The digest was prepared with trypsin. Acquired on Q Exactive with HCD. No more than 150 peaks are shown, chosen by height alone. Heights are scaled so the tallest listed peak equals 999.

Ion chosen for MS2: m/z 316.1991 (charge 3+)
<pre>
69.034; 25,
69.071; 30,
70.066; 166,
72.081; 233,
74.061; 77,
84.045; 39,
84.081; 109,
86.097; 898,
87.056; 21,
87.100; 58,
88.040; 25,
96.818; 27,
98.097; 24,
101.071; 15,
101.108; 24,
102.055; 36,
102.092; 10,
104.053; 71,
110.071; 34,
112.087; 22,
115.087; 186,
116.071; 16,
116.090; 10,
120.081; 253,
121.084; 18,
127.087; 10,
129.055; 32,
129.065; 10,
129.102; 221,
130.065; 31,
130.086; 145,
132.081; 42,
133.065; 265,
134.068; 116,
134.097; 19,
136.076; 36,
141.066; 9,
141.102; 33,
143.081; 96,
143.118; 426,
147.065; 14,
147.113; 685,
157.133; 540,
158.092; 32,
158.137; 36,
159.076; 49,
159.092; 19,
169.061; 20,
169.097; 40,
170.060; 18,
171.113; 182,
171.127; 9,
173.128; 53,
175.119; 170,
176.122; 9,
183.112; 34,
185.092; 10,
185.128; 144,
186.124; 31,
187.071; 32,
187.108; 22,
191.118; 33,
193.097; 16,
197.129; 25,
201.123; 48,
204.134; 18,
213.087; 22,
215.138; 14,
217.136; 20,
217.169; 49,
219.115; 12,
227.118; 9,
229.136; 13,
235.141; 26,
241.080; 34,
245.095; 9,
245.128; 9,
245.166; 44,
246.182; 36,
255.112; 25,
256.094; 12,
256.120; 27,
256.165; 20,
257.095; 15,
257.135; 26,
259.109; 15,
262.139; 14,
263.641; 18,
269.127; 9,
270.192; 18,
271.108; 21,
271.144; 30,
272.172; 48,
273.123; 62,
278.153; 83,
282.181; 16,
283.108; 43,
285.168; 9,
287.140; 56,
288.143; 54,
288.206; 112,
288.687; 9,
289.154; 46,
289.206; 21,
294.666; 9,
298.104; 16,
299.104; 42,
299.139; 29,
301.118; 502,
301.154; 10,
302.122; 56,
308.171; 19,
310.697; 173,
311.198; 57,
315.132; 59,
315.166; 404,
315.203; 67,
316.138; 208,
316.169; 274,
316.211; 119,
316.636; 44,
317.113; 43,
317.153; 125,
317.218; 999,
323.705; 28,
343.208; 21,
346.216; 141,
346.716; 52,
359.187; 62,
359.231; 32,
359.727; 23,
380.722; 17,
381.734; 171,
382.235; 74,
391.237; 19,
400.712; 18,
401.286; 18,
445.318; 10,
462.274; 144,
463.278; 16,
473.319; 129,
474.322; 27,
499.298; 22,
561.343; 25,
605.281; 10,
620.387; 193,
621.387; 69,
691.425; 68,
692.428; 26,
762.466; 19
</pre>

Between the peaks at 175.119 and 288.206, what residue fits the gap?
Gap: 113.087 | Match: leucine or isoleucine (L/I) | Residue mass: 113.084

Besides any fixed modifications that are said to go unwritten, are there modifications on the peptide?
Affirmative: carbamidomethylation on K6.

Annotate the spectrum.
[(175.119, "y1 +R"), (288.206, "y2 +I"), (473.319, "y3 +K(cam)"), (620.387, "y4 +F"), (310.697, "y4^2"), (691.425, "y5 +A"), (346.216, "y5^2"), (762.466, "y6 +A"), (381.734, "y6^2"), (185.128, "b2 +AI"), (256.165, "b3 +A"), (158.092, "y1-NH3"), (270.192, "y2-H2O"), (157.133, "a2"), (86.097, "imm L/I"), (112.087, "imm R-NH3"), (120.081, "imm F"), (87.100, "imm L/I 13C"), (121.084, "imm F 13C"), (158.137, "a2 13C"), (176.122, "y1 13C"), (311.198, "y4^2 13C"), (346.716, "y5^2 13C"), (382.235, "y6^2 13C"), (474.322, "y3 13C"), (621.387, "y4 13C"), (692.428, "y5 13C")]

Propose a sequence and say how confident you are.
AIAAFK(cam)IR
ID confidence: probable, 90%

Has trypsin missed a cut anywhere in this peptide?
Missed cleavages: none.

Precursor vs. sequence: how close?
Calculation gives m/z 316.1993, hence an error of -0.5 ppm.